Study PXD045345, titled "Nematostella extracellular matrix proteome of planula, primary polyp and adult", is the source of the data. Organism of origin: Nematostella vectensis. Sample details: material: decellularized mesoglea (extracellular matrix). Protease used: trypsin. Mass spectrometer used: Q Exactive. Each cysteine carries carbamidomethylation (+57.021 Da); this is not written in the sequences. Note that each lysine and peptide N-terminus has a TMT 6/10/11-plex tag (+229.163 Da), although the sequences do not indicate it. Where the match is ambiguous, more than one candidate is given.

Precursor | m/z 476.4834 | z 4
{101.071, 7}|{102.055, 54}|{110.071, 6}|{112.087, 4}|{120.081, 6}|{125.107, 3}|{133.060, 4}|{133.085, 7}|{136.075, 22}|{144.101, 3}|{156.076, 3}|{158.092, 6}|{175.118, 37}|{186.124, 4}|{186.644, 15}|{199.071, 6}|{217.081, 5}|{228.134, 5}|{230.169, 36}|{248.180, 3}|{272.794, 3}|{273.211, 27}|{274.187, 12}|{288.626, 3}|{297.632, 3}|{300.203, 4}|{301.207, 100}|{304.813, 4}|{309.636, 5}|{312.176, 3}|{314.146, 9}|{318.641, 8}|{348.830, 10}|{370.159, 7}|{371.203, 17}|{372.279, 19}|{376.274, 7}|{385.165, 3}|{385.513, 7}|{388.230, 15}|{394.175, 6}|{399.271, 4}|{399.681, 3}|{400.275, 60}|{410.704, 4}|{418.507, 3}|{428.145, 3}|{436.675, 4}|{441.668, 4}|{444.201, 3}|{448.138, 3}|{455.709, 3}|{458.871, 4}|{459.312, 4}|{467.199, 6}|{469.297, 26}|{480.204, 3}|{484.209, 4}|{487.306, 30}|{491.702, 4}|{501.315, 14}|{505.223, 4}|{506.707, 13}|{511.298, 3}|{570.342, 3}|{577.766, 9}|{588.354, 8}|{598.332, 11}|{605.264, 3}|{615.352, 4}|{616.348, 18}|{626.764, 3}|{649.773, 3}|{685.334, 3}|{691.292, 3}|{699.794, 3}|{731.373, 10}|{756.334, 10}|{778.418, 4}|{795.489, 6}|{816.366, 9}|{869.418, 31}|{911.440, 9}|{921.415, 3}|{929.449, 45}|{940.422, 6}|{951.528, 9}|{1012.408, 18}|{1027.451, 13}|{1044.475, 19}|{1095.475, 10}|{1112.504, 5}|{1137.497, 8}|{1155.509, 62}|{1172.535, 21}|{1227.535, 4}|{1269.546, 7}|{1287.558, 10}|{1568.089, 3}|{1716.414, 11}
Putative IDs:
#1 AVSEDQDIYNLNVR with a calcium ion in place of two protons (+37.947 Da) (unlocalised)	90%
Observed mass: 1901.904 Da
Annotated peaks:
101.071  imm Q
102.055  imm E
112.087  imm R-17
136.075  imm Y
158.092  y1-17
175.118  y1
199.071  int(SE-18)
217.081  int(SE)
228.134  int(NL)
230.169  cleaved tag
273.211  a1
274.187  y2
301.207  b1
371.203  y3-17
372.279  a2
388.230  y3
400.275  b2
459.312  a3
469.297  b3-18
487.306  b3
501.315  y4
577.766  y9-18^2
588.354  a4
598.332  b4-18
615.352  y5
616.348  b4
699.794  y11-18^2
731.373  b5
778.418  y6
1012.408  b7
1027.451  y8-17
1044.475  y8
1155.509  y9-17
1172.535  y9
1269.546  y10-18
1287.558  y10